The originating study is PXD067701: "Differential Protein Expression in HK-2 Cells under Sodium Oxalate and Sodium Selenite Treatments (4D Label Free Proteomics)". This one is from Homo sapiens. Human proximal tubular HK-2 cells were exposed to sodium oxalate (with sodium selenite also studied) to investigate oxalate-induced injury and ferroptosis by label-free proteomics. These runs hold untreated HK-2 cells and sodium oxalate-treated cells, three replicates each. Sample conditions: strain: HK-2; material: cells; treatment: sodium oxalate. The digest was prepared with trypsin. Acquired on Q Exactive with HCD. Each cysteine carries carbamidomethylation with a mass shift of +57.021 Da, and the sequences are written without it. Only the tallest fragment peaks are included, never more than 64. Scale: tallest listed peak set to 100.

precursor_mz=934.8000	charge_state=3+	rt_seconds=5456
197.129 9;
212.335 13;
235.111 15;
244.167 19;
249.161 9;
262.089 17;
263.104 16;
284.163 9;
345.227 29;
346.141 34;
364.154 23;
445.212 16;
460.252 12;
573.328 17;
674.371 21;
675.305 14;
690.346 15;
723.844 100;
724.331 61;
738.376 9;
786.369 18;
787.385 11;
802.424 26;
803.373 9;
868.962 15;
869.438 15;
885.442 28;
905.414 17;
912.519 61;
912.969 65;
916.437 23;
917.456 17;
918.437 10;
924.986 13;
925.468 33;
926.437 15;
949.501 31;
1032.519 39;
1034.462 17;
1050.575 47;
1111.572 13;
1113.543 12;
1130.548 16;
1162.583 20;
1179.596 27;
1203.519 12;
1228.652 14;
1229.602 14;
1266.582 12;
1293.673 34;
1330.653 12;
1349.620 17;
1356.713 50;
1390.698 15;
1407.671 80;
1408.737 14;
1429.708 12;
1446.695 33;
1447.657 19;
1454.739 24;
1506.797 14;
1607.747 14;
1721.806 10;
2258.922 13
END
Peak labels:
244.167	y_2
249.161	a_2
445.212	internal PFAE
675.305	y_12^2
723.844	y_13^2
786.369	b_7
885.442	b_8
905.414	y_8
949.501	b_17^2
1032.519	b_9
1034.462	y_9
1111.572	b_10-18
1228.652	b_11
1349.620	y_12
1356.713	b_12
1446.695	y_13
Possible identities:
1. IYATEAHVFPVQPPFAEGSDECLPK, probability 0.90
Monoisotopic mass: 2801.3371 Da | Error: +14.7 ppm | Matched intensity: 30% | Bonds covered: 9 of 24 | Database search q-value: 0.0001 | Source protein: Nucleoporin NDC1 (NDC1, Q9BTX1) | Protein positions: 293-317 | Protein's organism: Homo sapiens | Measured neutral mass: 2801.378 Da